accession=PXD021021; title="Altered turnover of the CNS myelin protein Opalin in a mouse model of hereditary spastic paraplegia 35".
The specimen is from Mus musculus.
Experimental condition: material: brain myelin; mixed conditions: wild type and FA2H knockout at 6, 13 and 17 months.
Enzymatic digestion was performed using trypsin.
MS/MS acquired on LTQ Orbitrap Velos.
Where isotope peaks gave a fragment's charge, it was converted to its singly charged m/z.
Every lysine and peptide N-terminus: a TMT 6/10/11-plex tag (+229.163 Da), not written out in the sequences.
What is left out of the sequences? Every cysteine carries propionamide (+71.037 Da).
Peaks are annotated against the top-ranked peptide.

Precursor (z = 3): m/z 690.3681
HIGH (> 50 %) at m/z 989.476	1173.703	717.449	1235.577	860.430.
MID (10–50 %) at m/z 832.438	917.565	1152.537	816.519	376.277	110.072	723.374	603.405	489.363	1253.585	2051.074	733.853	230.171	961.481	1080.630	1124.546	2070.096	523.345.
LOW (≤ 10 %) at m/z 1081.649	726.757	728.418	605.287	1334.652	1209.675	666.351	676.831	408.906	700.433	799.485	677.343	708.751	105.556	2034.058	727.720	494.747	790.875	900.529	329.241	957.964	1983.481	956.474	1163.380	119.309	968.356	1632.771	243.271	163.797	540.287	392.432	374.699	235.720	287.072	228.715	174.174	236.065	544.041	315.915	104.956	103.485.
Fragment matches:
y1	376.277
y2	489.363
y3	603.405
y4	717.449
y5	816.519
y6	917.565
y7	1080.630
y8	1209.675
b1	329.241
b3	666.351
b4	723.374
b5	860.430
b6	989.476
b7	1152.537
b8	1253.585
b9++	676.831
b10++	733.853
b11++	790.875
y5-NH3	799.485
b8-H2O	1235.577
b9-H2O	1334.652
a5	832.438
a6	961.481
a7	1124.546
immonium H	110.072
intact tag	230.171
Call: VYCGHEYTVNNLK, probability 99%
PTMs: only the fixed ones
Calculated monoisotopic mass: 2068.0817 Da
Share of listed intensity explained: 74%
Cleavages seen: 11 of 12
Protein: Hydroxyacylglutathione hydrolase, mitochondrial (Hagh, Q99KB8)
Location: 218-230
Taxon: Mus musculus
Stretches of unproven order: Y2-C3